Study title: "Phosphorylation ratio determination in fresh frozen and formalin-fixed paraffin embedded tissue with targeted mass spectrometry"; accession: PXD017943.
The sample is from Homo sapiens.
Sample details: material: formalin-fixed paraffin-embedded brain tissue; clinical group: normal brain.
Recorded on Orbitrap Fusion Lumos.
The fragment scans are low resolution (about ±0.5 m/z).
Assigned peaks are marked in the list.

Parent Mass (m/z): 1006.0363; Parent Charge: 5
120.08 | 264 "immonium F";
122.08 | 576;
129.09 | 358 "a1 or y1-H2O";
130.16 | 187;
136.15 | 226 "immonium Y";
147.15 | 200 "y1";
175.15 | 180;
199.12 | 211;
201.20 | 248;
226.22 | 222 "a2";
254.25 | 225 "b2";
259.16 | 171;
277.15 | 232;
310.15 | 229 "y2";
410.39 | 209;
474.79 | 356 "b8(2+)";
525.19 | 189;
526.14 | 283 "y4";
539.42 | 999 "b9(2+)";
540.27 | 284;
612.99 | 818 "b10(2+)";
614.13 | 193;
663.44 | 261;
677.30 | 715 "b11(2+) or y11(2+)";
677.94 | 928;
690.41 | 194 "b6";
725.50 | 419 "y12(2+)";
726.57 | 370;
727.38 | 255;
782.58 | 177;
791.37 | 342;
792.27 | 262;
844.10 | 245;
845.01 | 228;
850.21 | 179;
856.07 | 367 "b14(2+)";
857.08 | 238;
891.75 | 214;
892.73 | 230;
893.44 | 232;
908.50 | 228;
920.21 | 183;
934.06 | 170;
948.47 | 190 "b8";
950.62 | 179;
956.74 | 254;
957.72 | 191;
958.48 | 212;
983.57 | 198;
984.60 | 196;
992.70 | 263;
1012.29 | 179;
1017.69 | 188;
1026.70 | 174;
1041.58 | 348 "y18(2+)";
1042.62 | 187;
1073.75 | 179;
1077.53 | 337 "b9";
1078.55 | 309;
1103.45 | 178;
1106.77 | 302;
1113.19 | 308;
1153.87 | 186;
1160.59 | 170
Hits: {"RPSPHDEEEFEVEEAAEAQAEPKDGS[Phospho]PEAPAS[Phospho]PEREEVALSEYK": 0.80, "RPSPHDEEEFEVEEAAEAQAEPKDGS[Phospho]PEAPASPEREEVALS[Phospho]EYK": 0.15}
Localization is not certain.
From protein: Microtubule-associated protein 2 (MAP2, P11137); Species: Homo sapiens; Observed mass: 5025.145 Da